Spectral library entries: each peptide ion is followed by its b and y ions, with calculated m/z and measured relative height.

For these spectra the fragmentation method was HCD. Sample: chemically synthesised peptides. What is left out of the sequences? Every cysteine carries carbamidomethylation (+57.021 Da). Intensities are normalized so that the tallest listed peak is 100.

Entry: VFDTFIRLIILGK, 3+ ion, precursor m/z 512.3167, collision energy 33
BEGIN PEAKS
mz:147.113 int:34 "y1"
mz:204.134 int:74 "y2"
mz:247.144 int:14 "b2"
mz:317.218 int:42 "y3"
mz:362.171 int:4 "b3"
mz:430.302 int:18 "y4"
mz:463.331 int:4 "y8^2+"
mz:536.866 int:10 "y9^2+"
mz:543.386 int:2 "y5"
mz:587.390 int:47 "y10^2+"
mz:644.903 int:100 "y11^2+"
mz:656.471 int:1 "y6"
mz:718.437 int:87 "y12^2+"
mz:812.572 int:4 "y7"
mz:925.656 int:6 "y8"
mz:1072.724 int:3 "y9"
mz:1173.772 int:2 "y10"
END PEAKS

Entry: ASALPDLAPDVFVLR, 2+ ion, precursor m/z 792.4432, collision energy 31
BEGIN PEAKS
mz:159.076 int:16 "b2"
mz:175.119 int:11 "y1"
mz:230.114 int:28 "b3"
mz:343.198 int:10 "b4"
mz:555.277 int:4 "b6"
mz:621.348 int:20 "y11^2+"
mz:633.408 int:11 "y5"
mz:739.398 int:5 "b8"
mz:845.488 int:54 "y7"
mz:916.525 int:25 "y8"
mz:1029.609 int:19 "y9"
mz:1144.636 int:10 "y10"
mz:1241.689 int:100 "y11"
END PEAKS

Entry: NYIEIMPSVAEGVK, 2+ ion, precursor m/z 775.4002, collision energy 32
BEGIN PEAKS
mz:147.113 int:3 "y1"
mz:246.181 int:1 "y2"
mz:278.114 int:56 "b2"
mz:303.203 int:8 "y3"
mz:391.198 int:53 "b3"
mz:393.721 int:4 "y8^2+"
mz:432.245 int:10 "y4"
mz:503.282 int:17 "y5"
mz:520.240 int:32 "b4"
mz:602.351 int:5 "y6"
mz:633.324 int:6 "b5"
mz:689.383 int:5 "y7"
mz:786.436 int:100 "y8"
mz:917.476 int:62 "y9"
mz:1030.560 int:35 "y10"
mz:1159.603 int:53 "y11"
mz:1272.687 int:25 "y12"
END PEAKS

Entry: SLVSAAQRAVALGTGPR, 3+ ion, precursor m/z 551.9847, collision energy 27
BEGIN PEAKS
mz:175.119 int:4 "y1"
mz:201.123 int:43 "b2"
mz:300.192 int:10 "b3"
mz:407.233 int:3 "b8^2+"
mz:430.241 int:4 "y4"
mz:442.751 int:3 "b9^2+"
mz:487.262 int:16 "y5"
mz:499.299 int:3 "y10^2+"
mz:527.804 int:4 "b11^2+"
mz:563.328 int:3 "y11^2+"
mz:598.847 int:12 "y12^2+"
mz:600.346 int:3 "y6"
mz:634.365 int:19 "y13^2+"
mz:671.383 int:14 "y7"
mz:677.881 int:100 "y14^2+"
mz:727.415 int:83 "y15^2+"
mz:884.495 int:3 "b9"
mz:1054.600 int:4 "b11"
END PEAKS